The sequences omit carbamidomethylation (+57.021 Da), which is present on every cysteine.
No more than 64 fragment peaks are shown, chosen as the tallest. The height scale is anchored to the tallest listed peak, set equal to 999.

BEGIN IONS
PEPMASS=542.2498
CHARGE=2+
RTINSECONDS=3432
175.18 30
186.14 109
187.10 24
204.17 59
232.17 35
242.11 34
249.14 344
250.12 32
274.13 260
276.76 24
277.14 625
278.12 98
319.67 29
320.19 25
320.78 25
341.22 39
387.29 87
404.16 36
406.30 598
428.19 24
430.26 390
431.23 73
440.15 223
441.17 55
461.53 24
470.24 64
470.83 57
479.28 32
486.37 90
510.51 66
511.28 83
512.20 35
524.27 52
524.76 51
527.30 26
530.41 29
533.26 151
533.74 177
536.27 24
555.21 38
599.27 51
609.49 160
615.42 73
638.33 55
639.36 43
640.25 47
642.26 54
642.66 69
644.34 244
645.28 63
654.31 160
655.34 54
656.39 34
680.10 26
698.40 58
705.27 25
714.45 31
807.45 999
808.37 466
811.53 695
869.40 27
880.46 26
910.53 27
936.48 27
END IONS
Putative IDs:
#1 FEYVDPEGK	98%
Chemical formula: C50H70N10O17 | Calculated mass: 1082.4920 Da | Error: -6.4 ppm | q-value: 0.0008 | Organism: Prymnesium parvum | Residues whose order the peaks leave open: V4-D5, P6-E7, G8-K9
Peak annotations:
186.14: y2-18
204.17: y2
249.14: a2
277.14: b2
430.26: y4
431.23: y4+i
440.15: b3
441.17: b3+i
511.28: a4
527.30: y5-18
533.26: parent-18^2
644.34: y6
645.28: y6+i
654.31: b5
655.34: b5+i
807.45: y7
808.37: y7+i
880.46: b7
936.48: y8

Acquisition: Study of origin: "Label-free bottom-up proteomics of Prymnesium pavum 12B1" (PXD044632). Derived from Prymnesium parvum. Recorded for this sample: strain: 12B1; material: lyophilized cell pellet; extract: tryptic peptides (urea/SDS lysate). Peptides were generated by digestion with trypsin. MS2 spectra: CID, acquired on Orbitrap Fusion. MS2 resolution: low (0.5 m/z tolerance).